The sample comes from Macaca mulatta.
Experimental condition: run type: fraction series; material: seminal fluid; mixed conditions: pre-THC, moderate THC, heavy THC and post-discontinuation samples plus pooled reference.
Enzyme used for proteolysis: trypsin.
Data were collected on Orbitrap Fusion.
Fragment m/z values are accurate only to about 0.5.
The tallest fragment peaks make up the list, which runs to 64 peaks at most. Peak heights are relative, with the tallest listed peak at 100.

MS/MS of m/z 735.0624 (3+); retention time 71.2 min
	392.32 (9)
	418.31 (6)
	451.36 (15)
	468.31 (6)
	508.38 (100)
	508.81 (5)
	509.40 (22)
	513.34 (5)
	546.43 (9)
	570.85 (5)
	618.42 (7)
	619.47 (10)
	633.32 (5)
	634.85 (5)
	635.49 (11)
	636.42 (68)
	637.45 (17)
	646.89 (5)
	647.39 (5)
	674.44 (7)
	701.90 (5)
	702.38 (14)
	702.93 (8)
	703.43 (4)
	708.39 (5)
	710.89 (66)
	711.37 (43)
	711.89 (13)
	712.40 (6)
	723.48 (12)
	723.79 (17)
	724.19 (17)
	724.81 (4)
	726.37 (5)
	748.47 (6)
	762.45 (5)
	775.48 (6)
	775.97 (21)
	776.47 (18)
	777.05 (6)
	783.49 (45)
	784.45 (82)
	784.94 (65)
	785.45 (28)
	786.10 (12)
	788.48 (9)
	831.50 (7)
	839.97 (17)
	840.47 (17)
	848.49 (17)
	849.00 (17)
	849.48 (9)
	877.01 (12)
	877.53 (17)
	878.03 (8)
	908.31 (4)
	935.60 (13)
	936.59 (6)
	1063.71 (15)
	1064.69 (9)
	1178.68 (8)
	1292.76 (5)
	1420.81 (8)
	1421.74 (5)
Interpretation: (tmtpro)-LQQNFQDNQFQGK(tmtpro) 99%
Modified residues: a TMTpro tag on the N-terminus and a TMTpro tag on K13
Precursor error: -1.1 ppm
Matched intensity: 56%
Bonds covered: 12 of 12
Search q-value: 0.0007
Measured neutral mass: 2202.165 Da
Residues the ladder does not order: none
Peak assignments:
y4^2+ 392.32
b1 418.31
y1 451.36
y2 508.38
y6^2+ 513.34
b2 546.43
y7^2+ 570.85
y3-H2O 618.42
y3-NH3 619.47
y8^2+ 634.85
y3 636.42
y3 iso1 637.45
b8^2+ 646.89
b3 674.44
b9-H2O^2+ 701.90
y9^2+ 708.39
b9^2+ 710.89
b10-H2O^2+ 775.48
y4 783.49
b10^2+ 784.45
b4 788.48
b11^2+ 848.49
b12^2+ 877.01
b5 935.60
b5 iso1 936.59
b6 1063.71
b6 iso1 1064.69
b7 1178.68
b8 1292.76
b9 1420.81
b9 iso1 1421.74